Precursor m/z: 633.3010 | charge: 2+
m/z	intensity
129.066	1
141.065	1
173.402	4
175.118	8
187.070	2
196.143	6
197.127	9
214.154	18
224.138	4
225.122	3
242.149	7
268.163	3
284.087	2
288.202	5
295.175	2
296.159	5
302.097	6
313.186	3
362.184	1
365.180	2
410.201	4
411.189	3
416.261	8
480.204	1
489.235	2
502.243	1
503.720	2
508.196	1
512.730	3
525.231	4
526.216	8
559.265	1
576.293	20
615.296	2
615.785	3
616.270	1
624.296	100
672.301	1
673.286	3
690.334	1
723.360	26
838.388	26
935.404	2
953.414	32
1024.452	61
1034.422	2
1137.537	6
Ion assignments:
  175.118 y1
  187.070 int(AD)
  214.154 a2
  224.138 b2-H2O
  225.122 b2-NH3
  242.149 b2
  288.202 y2
  295.175 b3-H2O
  296.159 b3-NH3
  302.097 int(ADD)
  313.186 b3
  362.184 y5++
  410.201 b4-H2O
  411.189 b4-NH3
  416.261 y3
  503.720 y8-H2O++
  512.730 y8++
  525.231 b5-H2O
  526.216 b5-NH3
  559.265 y4-NH3
  576.293 y4
  624.296 prec-H2O++
  672.301 b6-H2O
  673.286 b6-NH3
  723.360 y5
  838.388 y6
  935.404 y7-H2O
  953.414 y7
  1024.452 y8
  1137.537 y9
Proposed peptide: QLADDFC[+57.0215]QIR, probability 0.99
Modifications: carbamidomethylation on C7
Formula: C53H84N16O18S
Share of listed intensity explained: 90%
Bond coverage: 9 of 9
Measured neutral mass: 1264.587 Da
Order not shown by the fragments: none

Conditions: The sample is from Ferrimicrobium acidiphilum DSM 19497. Conditions of this sample: run type: fraction series; strain: DSM 19497; material: cells; fraction: basic reverse phase fraction 06. The protein sample was treated with trypsin for digestion. Precursors were fragmented using HCD; instrument: Orbitrap Fusion.